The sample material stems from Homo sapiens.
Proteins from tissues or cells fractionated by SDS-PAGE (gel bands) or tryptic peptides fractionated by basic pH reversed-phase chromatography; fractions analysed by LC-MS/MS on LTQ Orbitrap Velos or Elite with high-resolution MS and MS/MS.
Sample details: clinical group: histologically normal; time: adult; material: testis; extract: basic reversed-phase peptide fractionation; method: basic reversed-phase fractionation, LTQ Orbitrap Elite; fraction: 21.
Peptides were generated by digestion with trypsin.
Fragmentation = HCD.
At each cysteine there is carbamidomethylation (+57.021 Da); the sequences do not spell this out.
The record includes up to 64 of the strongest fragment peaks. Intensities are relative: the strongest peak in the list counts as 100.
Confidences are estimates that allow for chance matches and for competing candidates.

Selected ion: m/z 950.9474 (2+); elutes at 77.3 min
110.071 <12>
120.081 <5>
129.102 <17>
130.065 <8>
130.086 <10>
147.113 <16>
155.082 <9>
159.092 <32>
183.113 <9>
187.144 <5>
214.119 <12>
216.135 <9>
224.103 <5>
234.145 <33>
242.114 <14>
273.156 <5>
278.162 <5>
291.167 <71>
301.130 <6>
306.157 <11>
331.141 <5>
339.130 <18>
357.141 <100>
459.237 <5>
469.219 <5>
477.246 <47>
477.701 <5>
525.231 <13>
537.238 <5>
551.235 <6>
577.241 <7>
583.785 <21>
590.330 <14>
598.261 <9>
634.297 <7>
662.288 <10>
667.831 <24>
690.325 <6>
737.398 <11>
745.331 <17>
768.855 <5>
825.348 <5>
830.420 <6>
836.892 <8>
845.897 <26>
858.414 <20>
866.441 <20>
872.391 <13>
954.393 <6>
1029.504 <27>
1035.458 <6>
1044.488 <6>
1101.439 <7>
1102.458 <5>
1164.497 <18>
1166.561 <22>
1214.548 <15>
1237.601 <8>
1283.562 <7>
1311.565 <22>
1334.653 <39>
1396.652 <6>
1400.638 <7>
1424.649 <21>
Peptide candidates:
* [-17.0265]-QVPGSDPAHYEFLWGSK (99%)
PTMs: cyclisation to pyroglutamate on the N-terminus; Calculated mass: 1899.8792 Da; Backbone bonds with an ion: 13 of 16; Protein match: Melanoma-associated antigen 9 (MAGEA9, P43362); Protein positions: 259-275; Order not shown by the fragments: Q1-V2, P3-G4, S5-D6
Explained peaks:
110.071 <12> "imm. H"
120.081 <5> "imm. F"
129.102 <17> "y1-18"
130.065 <8> "?"
130.086 <10> "y1-17"
147.113 <16> "y1"
155.082 <9> "int. PG"
159.092 <32> "imm. W"
183.113 <9> "a2"
187.144 <5> "?"
214.119 <12> "?"
216.135 <9> "y2-18"
224.103 <5> "int. PGS-18"
234.145 <33> "y2"
242.114 <14> "int. PGS"
273.156 <5> "y3-18"
278.162 <5> "?"
291.167 <71> "y3"
301.130 <6> "int. HY"
306.157 <11> "int. PAH"
331.141 <5> "int. WGS"
339.130 <18> "?"
357.141 <100> "int. PGSD"
459.237 <5> "y4-18"
469.219 <5> "int. PAHY"
477.246 <47> "y4"
477.701 <5> "?"
525.231 <13> "int. PGSDPA"
537.238 <5> "?"
551.235 <6> "?"
577.241 <7> "int. HYEF"
583.785 <21> "y9^2"
590.330 <14> "y5"
598.261 <9> "int. PAHYE"
634.297 <7> "?"
662.288 <10> "?"
667.831 <24> "y11^2"
690.325 <6> "?"
737.398 <11> "y6"
745.331 <17> "int. PAHYEF"
768.855 <5> "y13^2"
825.348 <5> "?"
830.420 <6> "?"
836.892 <8> "y15-18^2"
845.897 <26> "y15^2"
858.414 <20> "?"
866.441 <20> "y7"
872.391 <13> "b9"
954.393 <6> "?"
1029.504 <27> "y8"
1035.458 <6> "b10"
1044.488 <6> "?"
1101.439 <7> "?"
1102.458 <5> "?"
1164.497 <18> "b11"
1166.561 <22> "y9"
1214.548 <15> "?"
1237.601 <8> "y10"
1283.562 <7> "a12"
1311.565 <22> "b12"
1334.653 <39> "y11"
1396.652 <6> "a13"
1400.638 <7> "?"
1424.649 <21> "b13"